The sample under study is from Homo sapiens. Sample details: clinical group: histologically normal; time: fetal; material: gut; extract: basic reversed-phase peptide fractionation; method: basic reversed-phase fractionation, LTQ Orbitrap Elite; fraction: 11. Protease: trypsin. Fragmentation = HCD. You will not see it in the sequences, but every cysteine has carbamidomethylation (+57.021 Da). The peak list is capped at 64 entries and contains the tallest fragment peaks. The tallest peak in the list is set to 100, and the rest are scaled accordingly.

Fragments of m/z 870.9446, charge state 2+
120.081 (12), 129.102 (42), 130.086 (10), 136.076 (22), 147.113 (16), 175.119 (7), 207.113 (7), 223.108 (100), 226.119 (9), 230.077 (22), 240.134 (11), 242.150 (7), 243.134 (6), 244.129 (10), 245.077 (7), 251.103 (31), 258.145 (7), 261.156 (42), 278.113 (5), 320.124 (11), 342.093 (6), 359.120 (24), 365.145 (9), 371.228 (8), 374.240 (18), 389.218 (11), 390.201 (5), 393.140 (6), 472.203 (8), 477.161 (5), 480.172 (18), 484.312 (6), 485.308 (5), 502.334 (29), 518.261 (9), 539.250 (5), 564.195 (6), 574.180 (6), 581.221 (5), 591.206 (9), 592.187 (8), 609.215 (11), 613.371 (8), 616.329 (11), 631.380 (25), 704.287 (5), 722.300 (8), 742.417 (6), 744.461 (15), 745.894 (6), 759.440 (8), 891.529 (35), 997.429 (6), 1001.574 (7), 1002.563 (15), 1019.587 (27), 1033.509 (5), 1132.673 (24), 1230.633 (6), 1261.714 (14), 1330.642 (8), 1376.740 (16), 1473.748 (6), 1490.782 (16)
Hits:
1. SYNDELQFLEKINK (0.99)
Modifications: none
Formula: C78H121N19O26
Monoisotopic mass: 1739.8730 Da
Mass error: +0.9 ppm
Bonds covered: 12 of 13
Protein match: RNA-splicing ligase RtcB homolog (RTCB, Q9Y3I0)
Position in protein: 4-17
Organism: Homo sapiens
Annotation: 120.081 -> imm(F), 129.102 -> y1-H2O, 130.086 -> y1-NH3, 136.076 -> imm(Y), 147.113 -> y1, 223.108 -> a2, 230.077 -> int ND, 240.134 -> int EK-H2O, 242.150 -> int LQ, 243.134 -> int EL, 244.129 -> y2-NH3, 245.077 -> int DE, 251.103 -> b2, 258.145 -> int EK, 261.156 -> y2, 278.113 -> int YN, 359.120 -> int NDE, 365.145 -> b3, 371.228 -> int LEK, 374.240 -> y3, 389.218 -> int LQF, 390.201 -> int FLE, 393.140 -> int YND, 472.203 -> int NDEL, 480.172 -> b4, 484.312 -> int LEKI, 485.308 -> y4-NH3, 502.334 -> y4, 518.261 -> int ELQF, 581.221 -> a5, 591.206 -> b5-H2O, 592.187 -> b5-NH3, 609.215 -> b5, 613.371 -> y5-H2O, 631.380 -> y5, 704.287 -> b6-H2O, 722.300 -> b6, 744.461 -> y6, 745.894 -> y12²⁺, 891.529 -> y7, 997.429 -> b8, 1001.574 -> y8-H2O, 1002.563 -> y8-NH3, 1019.587 -> y8, 1132.673 -> y9, 1261.714 -> y10, 1376.740 -> y11, 1473.748 -> y12-NH3, 1490.782 -> y12